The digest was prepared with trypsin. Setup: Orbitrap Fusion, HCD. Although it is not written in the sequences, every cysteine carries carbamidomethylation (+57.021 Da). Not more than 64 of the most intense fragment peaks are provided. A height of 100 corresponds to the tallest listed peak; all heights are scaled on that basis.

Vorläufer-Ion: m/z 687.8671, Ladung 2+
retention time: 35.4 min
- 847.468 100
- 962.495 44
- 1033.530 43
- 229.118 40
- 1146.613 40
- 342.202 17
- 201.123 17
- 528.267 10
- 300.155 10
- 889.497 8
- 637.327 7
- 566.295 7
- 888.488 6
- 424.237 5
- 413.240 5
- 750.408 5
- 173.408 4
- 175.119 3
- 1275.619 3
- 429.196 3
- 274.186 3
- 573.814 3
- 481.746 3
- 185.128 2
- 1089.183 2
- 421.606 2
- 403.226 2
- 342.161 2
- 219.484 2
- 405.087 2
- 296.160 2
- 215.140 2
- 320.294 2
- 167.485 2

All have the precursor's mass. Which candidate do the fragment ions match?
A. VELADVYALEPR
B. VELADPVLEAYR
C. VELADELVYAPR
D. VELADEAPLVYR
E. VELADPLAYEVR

Chosen: E (VELADPLAYEVR). Number of matched b and y ions: 12 for A, 13 for B, 12 for C, 12 for D and 17 for E.

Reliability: 99%
Annotated peaks:
175.119,y1
185.128,internal LA
201.123,a2
229.118,b2
274.186,y2
300.155,internal LAD
342.202,b3
403.226,y3
413.240,b4
424.237,y7 2+
429.196,internal ELAD
481.746,y8 2+
528.267,b5
566.295,y4
573.814,y10 2+
637.327,y5
750.408,y6
847.468,y7
962.495,y8
1033.530,y9
1146.613,y10